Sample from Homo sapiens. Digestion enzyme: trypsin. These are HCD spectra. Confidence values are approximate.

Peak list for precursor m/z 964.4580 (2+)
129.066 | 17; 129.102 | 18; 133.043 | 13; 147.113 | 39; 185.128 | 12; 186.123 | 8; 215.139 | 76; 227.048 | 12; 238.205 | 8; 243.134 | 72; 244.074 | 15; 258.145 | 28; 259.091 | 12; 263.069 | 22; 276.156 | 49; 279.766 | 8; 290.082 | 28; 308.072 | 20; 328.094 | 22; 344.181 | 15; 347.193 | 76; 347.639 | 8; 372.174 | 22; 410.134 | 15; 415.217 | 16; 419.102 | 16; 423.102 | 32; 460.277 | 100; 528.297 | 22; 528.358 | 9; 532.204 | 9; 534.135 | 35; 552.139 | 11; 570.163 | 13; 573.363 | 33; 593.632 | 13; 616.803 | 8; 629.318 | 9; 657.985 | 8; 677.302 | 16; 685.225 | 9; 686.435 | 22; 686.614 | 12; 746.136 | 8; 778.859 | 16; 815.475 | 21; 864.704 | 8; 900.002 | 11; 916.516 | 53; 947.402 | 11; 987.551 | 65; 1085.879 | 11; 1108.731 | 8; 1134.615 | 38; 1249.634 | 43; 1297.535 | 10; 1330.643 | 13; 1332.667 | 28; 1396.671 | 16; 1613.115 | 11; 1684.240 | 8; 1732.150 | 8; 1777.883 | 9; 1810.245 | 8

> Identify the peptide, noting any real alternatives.
LEEC[Carbamidomethyl]M[Oxidation]DFATELILAEK (prob. 0.99)

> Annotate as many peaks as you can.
{"129.102": "y1-H2O", "133.043": "imm C(cam)", "147.113": "y1", "185.128": "int(LA)", "215.139": "a2", "243.134": "b2", "258.145": "y2-H2O", "259.091": "int(EE)", "263.069": "int(M[Oxidation]D)", "276.156": "y2", "290.082": "int(EC[Carbamidomethyl])", "308.072": "int(C[Carbamidomethyl]M[Oxidation])", "344.181": "a3", "347.193": "y3", "372.174": "b3", "415.217": "int(ATEL)", "423.102": "int(C[Carbamidomethyl]M[Oxidation]D)", "460.277": "y4", "532.204": "b4", "573.363": "y5", "686.435": "y6", "778.859": "y13++", "815.475": "y7"}

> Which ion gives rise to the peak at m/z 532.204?
The annotation at m/z 532.204 is b4, which stands for the first 4 residues (LEEC), charge 1+.

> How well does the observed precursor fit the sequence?
That is an error of +3.1 ppm, since the calculated m/z is 964.4550.